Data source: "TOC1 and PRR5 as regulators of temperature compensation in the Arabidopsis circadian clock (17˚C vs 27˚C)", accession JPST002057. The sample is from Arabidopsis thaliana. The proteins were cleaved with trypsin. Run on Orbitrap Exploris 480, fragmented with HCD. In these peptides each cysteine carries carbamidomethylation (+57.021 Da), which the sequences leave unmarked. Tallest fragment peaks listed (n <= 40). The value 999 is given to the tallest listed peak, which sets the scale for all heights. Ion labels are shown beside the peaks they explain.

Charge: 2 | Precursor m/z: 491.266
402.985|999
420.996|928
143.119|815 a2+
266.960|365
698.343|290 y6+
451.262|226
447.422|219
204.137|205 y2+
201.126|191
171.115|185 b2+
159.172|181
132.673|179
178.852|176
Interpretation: AVITTYEGK, highly likely
Monoisotopic mass: 980.5179 Da | Matched intensity: 30% | Bond coverage: 3 of 8 | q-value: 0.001 | Order not fixed by the main ion series: A1-V2, T4-E7, G8-K9